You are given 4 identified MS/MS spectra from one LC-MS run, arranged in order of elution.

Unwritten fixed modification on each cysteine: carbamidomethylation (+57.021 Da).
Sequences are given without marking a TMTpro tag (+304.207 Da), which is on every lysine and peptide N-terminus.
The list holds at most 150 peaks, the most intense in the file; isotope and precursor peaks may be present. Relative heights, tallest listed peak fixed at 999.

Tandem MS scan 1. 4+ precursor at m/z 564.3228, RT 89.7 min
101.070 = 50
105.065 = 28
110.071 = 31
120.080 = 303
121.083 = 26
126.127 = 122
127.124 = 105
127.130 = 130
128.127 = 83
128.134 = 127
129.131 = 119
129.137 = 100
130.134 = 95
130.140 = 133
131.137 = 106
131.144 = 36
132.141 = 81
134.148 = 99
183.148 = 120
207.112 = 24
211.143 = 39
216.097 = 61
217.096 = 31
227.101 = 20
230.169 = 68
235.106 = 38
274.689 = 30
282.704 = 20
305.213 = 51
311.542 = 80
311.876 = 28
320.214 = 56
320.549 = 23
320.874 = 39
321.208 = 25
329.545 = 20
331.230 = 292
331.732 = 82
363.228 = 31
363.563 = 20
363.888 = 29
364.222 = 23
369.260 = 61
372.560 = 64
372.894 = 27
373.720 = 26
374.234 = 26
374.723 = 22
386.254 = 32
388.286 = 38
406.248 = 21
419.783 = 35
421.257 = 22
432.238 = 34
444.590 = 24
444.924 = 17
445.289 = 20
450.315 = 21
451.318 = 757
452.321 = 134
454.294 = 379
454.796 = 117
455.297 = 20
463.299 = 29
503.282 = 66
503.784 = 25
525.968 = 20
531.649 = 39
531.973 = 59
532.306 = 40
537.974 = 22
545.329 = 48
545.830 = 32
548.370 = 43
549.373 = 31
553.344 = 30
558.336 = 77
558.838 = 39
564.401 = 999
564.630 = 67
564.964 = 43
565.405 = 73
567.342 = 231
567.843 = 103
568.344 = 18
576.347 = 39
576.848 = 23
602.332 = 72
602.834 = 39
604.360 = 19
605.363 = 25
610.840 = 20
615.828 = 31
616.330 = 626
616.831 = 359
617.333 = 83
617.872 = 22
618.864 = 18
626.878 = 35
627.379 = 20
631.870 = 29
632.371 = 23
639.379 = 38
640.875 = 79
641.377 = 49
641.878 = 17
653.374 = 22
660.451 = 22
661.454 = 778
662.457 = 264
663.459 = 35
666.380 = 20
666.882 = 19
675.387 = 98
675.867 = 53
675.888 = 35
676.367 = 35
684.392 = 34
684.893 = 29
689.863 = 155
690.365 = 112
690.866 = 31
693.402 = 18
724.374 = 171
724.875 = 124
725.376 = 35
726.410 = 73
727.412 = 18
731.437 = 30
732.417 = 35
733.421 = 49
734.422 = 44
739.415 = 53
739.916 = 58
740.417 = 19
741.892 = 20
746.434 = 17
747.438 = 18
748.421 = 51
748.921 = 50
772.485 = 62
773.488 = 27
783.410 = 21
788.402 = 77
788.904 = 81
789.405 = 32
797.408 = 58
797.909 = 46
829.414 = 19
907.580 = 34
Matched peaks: y1 = 451.318; y2(2+) = 282.704; y3 = 661.454; y3(2+) = 331.230; b1(2+) = 369.260; b2(2+) = 419.783; b3(2+) = 503.282; b5(2+) = 616.330; b6(2+) = 689.863; b8(2+) = 797.408; y4-NH3 = 772.485; b3-H3PO4 = 907.580; b3-H3PO4(2+) = 454.294; b5-H3PO4(2+) = 567.342; b6-H3PO4(2+) = 640.875; b7-H3PO4(2+) = 684.392; b7-H2O(2+) = 724.374; b8-H3PO4(2+) = 748.421; b8-H2O(2+) = 788.402; PL-CO internal = 183.148; FS-CO internal = 207.112; PL internal = 211.143; SQ internal = 216.097; FS-H2O internal = 217.096; PE internal = 227.101; FS internal = 235.106; Imm-Q = 101.070; Imm-F = 120.080; intact tag = 305.213; tag reporter = 126.127; tag reporter = 127.124; tag reporter = 127.130; tag reporter = 128.127; tag reporter = 128.134; tag reporter = 129.131; tag reporter = 129.137; tag reporter = 130.134; tag reporter = 130.140; tag reporter = 131.137; tag reporter = 131.144; tag reporter = 132.141; tag reporter = 134.148; Imm-F 13C = 121.083; y3(2+) 13C = 331.732; y1 13C = 452.321; b3-H3PO4(2+) 13C = 454.796; b3-H3PO4(2+) 13C2 = 455.297; b3(2+) 13C = 503.784; b5-H3PO4(2+) 13C = 567.843; b5-H3PO4(2+) 13C2 = 568.344; b5(2+) 13C = 616.831; b5(2+) 13C2 = 617.333; b6-H3PO4(2+) 13C = 641.377; b6-H3PO4(2+) 13C2 = 641.878; y3 13C = 662.457; y3 13C2 = 663.459; b7-H3PO4(2+) 13C = 684.893; b6(2+) 13C = 690.365; b6(2+) 13C2 = 690.866; b7-H2O(2+) 13C = 724.875; b7-H2O(2+) 13C2 = 725.376; b8-H3PO4(2+) 13C = 748.921; y4-NH3 13C = 773.488; b8-H2O(2+) 13C = 788.904; b8-H2O(2+) 13C2 = 789.405; b8(2+) 13C = 797.909
Candidates: {"KTS[+79.9663]PEFSQPLK": 0.98}
Matched intensity: 67%
Order taken from the database: P4-E5, S7-Q8

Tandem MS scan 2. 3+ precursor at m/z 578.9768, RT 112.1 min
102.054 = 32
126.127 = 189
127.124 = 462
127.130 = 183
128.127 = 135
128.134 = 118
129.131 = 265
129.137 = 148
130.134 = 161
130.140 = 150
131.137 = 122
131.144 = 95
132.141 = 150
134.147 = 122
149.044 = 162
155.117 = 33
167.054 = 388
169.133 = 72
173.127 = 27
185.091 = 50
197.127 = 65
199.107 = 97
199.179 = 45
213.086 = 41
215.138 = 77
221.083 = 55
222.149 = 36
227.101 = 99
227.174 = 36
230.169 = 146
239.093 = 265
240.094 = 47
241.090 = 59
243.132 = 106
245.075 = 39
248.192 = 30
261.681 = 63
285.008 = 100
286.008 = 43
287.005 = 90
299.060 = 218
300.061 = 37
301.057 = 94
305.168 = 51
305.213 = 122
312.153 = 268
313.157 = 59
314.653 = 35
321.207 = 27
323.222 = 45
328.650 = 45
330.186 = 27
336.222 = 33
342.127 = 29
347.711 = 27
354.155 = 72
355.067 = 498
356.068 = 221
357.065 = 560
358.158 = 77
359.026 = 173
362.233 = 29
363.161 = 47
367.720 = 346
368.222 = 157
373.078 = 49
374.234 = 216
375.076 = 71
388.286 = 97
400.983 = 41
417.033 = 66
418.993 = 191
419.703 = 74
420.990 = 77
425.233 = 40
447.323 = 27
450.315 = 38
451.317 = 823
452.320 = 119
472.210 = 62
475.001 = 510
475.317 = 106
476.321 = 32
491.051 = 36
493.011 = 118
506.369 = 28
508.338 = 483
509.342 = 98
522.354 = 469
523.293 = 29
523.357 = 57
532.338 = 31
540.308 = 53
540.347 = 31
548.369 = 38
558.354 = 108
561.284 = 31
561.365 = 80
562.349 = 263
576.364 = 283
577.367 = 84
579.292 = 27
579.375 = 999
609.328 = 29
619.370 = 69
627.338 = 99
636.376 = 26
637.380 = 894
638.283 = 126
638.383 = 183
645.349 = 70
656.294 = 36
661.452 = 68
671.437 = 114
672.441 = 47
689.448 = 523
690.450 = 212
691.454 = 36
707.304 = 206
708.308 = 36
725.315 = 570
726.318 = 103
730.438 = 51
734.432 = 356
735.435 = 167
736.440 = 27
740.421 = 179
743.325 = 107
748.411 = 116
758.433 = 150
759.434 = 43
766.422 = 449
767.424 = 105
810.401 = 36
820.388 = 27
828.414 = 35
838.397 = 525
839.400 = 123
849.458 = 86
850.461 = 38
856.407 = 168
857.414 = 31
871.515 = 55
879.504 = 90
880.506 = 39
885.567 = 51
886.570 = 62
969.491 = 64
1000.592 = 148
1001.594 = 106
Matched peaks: y1 = 451.317; y2 = 522.354; y2(2+) = 261.681; y3 = 637.380; y4 = 766.422; y5 = 879.504; y7(2+) = 540.308; b1 = 472.210; b3 = 656.294; b4 = 743.325; b5 = 856.407; b6 = 969.491; y3-H2O = 619.370; y4-H2O = 748.411; b3-H2O = 638.283; b4-H3PO4 = 645.349; b4-H2O = 725.315; b5-H3PO4 = 758.433; b5-H2O = 838.397; b6-H3PO4 = 871.515; a5 = 828.414; LED internal = 358.158; Imm-E = 102.054; intact tag = 305.213; tag reporter = 126.127; tag reporter = 127.124; tag reporter = 127.130; tag reporter = 128.127; tag reporter = 128.134; tag reporter = 129.131; tag reporter = 129.137; tag reporter = 130.134; tag reporter = 130.140; tag reporter = 131.137; tag reporter = 131.144; tag reporter = 132.141; tag reporter = 134.147; y1 13C = 452.320; y2 13C = 523.357; y3 13C = 638.383; b4-H2O 13C = 726.318; b5-H3PO4 13C = 759.434; y4 13C = 767.424; b5-H2O 13C = 839.400; b5 13C = 857.414; y5 13C = 880.506
Candidates: {"S[+79.9663]PSSLLEDAK": 0.99}
Matched intensity: 40%
Order taken from the database: P2-S3

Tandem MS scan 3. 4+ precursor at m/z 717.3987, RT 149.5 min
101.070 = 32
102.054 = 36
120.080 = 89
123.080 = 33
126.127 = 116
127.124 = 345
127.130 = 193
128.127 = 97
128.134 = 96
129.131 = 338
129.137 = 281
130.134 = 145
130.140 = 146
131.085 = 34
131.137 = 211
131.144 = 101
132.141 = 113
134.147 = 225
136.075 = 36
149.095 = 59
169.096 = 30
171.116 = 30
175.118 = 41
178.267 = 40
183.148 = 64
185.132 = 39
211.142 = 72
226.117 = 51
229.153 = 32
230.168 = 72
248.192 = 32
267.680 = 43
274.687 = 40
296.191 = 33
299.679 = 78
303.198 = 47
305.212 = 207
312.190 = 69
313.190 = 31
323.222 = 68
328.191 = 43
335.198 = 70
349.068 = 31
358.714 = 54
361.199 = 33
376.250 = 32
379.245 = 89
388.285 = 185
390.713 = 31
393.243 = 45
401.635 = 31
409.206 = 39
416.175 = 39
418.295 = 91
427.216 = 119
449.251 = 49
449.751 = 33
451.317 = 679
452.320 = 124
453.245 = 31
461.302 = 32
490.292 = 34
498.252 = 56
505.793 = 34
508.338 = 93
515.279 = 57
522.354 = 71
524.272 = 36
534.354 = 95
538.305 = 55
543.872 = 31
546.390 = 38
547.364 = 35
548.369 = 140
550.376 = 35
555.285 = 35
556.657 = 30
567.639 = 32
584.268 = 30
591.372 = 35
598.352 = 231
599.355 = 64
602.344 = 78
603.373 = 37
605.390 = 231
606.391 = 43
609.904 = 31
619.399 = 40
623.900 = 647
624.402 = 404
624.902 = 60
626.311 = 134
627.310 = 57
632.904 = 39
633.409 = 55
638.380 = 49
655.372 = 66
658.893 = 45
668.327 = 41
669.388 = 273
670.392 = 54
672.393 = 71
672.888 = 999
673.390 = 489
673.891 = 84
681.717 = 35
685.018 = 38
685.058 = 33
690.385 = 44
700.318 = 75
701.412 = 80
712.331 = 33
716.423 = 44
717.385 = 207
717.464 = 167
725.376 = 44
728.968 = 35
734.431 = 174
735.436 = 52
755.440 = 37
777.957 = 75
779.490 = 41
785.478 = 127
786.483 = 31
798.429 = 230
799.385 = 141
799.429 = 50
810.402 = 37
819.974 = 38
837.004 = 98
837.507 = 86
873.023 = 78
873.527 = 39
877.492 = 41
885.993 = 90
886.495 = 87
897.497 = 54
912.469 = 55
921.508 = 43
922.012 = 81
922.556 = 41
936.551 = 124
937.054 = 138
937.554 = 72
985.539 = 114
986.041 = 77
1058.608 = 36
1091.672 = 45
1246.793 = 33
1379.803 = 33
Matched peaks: y1 = 451.317; y2 = 598.352; y2(2+) = 299.679; y3 = 669.388; y3(2+) = 335.198; y4 = 798.429; y5 = 897.497; y5(2+) = 449.251; b1 = 418.295; b3 = 700.318; b4 = 799.385; b5 = 912.469; b6(2+) = 672.888; b8(2+) = 777.957; b10(2+) = 885.993; b11(2+) = 921.508; b12(2+) = 985.539; y2-CH4SO = 534.354; y2-CH4SO(2+) = 267.680; y3-CH4SO = 605.390; y3-CH4SO(2+) = 303.198; y4-CH4SO = 734.431; y4-H2O(2+) = 390.713; b3-H3PO4 = 602.344; b4-H3PO4 = 701.412; b6-H3PO4 = 1246.793; b6-H3PO4(2+) = 623.900; b8-H3PO4(2+) = 728.968; b9-H3PO4(2+) = 779.490; b10-H3PO4(2+) = 837.004; b12-H3PO4(2+) = 936.551; PL-CO internal = 183.148; PL internal = 211.142; PLT internal = 312.190; TDAQ internal = 416.175; PLTD internal = 427.216; PLTDA internal = 498.252; LK internal = 546.390; PLTDAQ internal = 626.311; Imm-Q = 101.070; Imm-E = 102.054; intact tag = 305.212; tag reporter = 126.127; tag reporter = 127.124; tag reporter = 127.130; tag reporter = 128.127; tag reporter = 128.134; tag reporter = 129.131; tag reporter = 129.137; tag reporter = 130.134; tag reporter = 130.140; tag reporter = 131.137; tag reporter = 131.144; tag reporter = 132.141; tag reporter = 134.147; PLT internal 13C = 313.190; y5(2+) 13C = 449.751; y1 13C = 452.320; y2 13C = 599.355; y3-CH4SO 13C = 606.391; b6-H3PO4(2+) 13C = 624.402; b6-H3PO4(2+) 13C2 = 624.902; PLTDAQ internal 13C = 627.310; y3 13C = 670.392; b6(2+) 13C = 673.390; b6(2+) 13C2 = 673.891; y4-CH4SO 13C = 735.436; y4 13C = 799.429; b10-H3PO4(2+) 13C = 837.507; b10(2+) 13C = 886.495; b11(2+) 13C = 922.012; b12-H3PO4(2+) 13C = 937.054; b12-H3PO4(2+) 13C2 = 937.554; b12(2+) 13C = 986.041
Candidates: {"LS[+79.9663]DVLKPLTDAQVEAM[+15.9949]K": 0.98}
Matched intensity: 73%
Order taken from the database: S2-D3, P7-L8, T9-D10

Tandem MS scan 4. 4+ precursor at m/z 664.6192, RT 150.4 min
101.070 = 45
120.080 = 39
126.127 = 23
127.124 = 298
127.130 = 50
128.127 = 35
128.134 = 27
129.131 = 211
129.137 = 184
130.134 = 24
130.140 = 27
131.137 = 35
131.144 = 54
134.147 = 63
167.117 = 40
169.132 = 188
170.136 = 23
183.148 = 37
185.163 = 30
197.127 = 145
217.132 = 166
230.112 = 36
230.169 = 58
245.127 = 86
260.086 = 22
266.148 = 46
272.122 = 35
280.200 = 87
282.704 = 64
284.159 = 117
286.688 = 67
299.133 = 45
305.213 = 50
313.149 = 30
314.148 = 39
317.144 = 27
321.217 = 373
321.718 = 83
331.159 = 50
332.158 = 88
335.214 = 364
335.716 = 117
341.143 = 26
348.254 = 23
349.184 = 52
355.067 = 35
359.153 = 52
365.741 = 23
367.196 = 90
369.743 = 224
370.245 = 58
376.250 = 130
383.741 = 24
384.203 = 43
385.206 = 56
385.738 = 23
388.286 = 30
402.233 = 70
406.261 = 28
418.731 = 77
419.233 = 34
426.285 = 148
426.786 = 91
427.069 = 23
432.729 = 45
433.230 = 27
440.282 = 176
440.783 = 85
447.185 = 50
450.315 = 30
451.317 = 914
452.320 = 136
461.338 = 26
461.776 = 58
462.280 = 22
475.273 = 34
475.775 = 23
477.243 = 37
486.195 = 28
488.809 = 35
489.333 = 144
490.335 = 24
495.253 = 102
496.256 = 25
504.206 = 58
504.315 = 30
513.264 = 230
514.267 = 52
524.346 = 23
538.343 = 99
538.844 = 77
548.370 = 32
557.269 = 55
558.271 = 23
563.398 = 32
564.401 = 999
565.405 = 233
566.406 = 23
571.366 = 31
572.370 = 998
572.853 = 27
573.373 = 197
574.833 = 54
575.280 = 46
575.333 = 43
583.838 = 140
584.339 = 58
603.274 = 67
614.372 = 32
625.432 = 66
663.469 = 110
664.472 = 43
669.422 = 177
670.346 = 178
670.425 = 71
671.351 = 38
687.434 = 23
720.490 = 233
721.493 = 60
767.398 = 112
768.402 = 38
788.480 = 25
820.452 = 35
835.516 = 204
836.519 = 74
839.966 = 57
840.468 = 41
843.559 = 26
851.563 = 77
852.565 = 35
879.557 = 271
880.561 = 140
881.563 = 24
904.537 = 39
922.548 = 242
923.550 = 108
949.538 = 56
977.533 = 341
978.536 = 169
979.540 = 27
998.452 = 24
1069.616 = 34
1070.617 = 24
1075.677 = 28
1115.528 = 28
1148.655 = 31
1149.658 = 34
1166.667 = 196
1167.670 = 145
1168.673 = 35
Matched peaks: y1 = 451.317; y2 = 564.401; y2(2+) = 282.704; y4 = 720.490; y13(2+) = 839.966; b1 = 376.250; b2 = 489.333; b3 = 670.346; b4 = 767.398; b6 = 977.533; y6-NH3 = 904.537; y8-NH3 = 1148.655; y8-NH3(2+) = 574.833; b3-H3PO4 = 572.370; b4-H3PO4 = 669.422; b6-H3PO4 = 879.557; a1 = 348.254; a2 = 461.338; a6 = 949.538; VP-CO internal = 169.132; VP internal = 197.127; PF-CO internal = 217.132; PF internal = 245.127; PFS-H2O internal = 314.148; PFS internal = 332.158; STVP internal = 385.206; Imm-F = 120.080; intact tag = 305.213; tag reporter = 126.127; tag reporter = 127.124; tag reporter = 127.130; tag reporter = 128.127; tag reporter = 128.134; tag reporter = 129.131; tag reporter = 129.137; tag reporter = 130.134; tag reporter = 130.140; tag reporter = 131.137; tag reporter = 131.144; tag reporter = 134.147; VP-CO internal 13C = 170.136; y1 13C = 452.320; b2 13C = 490.335; y2 13C = 565.405; y2 13C2 = 566.406; b3-H3PO4 13C = 573.373; y8-NH3(2+) 13C = 575.333; b4-H3PO4 13C = 670.425; b3 13C = 671.351; y4 13C = 721.493; b4 13C = 768.402; y13(2+) 13C = 840.468; b6-H3PO4 13C = 880.561; b6-H3PO4 13C2 = 881.563; b6 13C = 978.536; b6 13C2 = 979.540; y8-NH3 13C = 1149.658
Candidates: {"AIT[+79.9663]PPLPESTVPFSNGVLK": 0.90}
Matched intensity: 56%
Order taken from the database: P5-L6, P7-N15, G16-V17

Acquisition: The sample: fraction: 6. The protein sample was treated with trypsin for digestion. The fragmentation method was HCD.